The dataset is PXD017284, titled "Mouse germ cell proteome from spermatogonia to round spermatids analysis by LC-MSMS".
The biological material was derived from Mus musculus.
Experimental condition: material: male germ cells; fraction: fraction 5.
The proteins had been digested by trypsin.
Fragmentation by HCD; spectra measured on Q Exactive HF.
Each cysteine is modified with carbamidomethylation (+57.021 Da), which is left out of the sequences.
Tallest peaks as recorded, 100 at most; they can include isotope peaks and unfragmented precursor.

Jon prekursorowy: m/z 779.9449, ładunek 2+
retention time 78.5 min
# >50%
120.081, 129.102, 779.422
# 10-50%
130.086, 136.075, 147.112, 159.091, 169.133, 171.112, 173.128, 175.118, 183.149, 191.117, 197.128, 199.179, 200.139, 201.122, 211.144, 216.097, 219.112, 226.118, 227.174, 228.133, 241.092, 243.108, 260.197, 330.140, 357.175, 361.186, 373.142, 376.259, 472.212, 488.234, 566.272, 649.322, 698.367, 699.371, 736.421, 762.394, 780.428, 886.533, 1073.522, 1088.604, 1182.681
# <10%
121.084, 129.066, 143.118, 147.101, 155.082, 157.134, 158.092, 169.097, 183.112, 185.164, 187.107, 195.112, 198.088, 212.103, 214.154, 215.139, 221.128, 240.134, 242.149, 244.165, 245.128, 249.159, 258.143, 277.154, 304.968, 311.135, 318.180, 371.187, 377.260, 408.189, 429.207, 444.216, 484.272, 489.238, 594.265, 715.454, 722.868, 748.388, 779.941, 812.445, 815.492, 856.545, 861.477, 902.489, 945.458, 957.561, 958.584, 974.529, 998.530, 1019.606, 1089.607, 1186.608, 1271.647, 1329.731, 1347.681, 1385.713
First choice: KTFYYLEQLILK (confidence 0.99)
Modifications: none | Mass error: -3.5 ppm | Share of listed intensity explained: 30% | Backbone bonds with an ion: 9 of 11 | Source protein: 60S ribosomal export protein NMD3 (Nmd3, Q99L48) | Protein positions: 167-178 | Precursor neutral mass: 1557.875 Da
Labelled peaks:
- imm F, 120.081
- imm F 13C, 121.084
- y1-H2O, 129.102
- y1-NH3, 130.086
- imm Y, 136.075
- y1, 147.112
- y2, 260.197
- internal LEQL, 484.272
- b11-NH3^2, 698.367
- prec^2, 779.941
- y7, 856.545
- b7, 945.458
- y8, 1019.606
- b8, 1073.522
- y9, 1182.681
- b9, 1186.608
- y10, 1329.731